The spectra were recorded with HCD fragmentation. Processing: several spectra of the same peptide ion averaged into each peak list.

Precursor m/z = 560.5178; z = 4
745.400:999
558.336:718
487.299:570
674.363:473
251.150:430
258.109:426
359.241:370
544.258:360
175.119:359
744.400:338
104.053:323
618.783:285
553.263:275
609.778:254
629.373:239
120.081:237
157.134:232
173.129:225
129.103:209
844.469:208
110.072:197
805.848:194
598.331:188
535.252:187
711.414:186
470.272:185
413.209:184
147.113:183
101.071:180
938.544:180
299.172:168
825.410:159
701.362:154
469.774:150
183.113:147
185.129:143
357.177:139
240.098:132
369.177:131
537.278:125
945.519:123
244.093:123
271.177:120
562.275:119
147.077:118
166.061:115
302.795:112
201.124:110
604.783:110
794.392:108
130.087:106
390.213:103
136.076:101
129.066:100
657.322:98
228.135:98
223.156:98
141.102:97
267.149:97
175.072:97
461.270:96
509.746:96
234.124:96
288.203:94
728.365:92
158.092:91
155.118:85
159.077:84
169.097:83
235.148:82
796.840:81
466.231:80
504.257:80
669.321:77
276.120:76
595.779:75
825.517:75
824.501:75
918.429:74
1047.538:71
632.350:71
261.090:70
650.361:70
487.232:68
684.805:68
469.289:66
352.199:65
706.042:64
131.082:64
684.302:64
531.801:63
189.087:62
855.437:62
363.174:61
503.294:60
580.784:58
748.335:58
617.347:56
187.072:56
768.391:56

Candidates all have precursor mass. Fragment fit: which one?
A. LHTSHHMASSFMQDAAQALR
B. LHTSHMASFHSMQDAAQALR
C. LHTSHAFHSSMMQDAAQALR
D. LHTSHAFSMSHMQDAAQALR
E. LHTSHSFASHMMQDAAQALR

C, which is LHTSHAFHSSMMQDAAQALR.

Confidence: almost certain, 99%
Peak identities:
ion	m/z
y1+	175.119
y2+	288.203
y3+	359.241
y4+	487.299
y5+	558.336
y6+	629.373
y7+	744.400
b2+	251.150
b3+	352.199
b7+	794.392
b8++	466.231
b9++	509.746
b10++	553.263
b10+++	369.177
b11++	618.783
b12++	684.302
b13++	748.335
b14++	805.848
y1-NH3+	158.092
y2-NH3+	271.177
y4-H2O+	469.289
y4-NH3+	470.272
y8-NH3+	855.437
b10-H2O++	544.258
b11-H2O++	609.778
a2+	223.156
SS-CO internal	147.077
AL-CO internal	157.134
DA-CO internal	159.077
SS internal	175.072
AL internal	185.129
DA internal	187.072
TS internal	189.087
QD internal	244.093
DAA internal	258.109
imm. Q	101.071
imm. M	104.053
imm. H	110.072
imm. F	120.081
b12++ isotope	684.805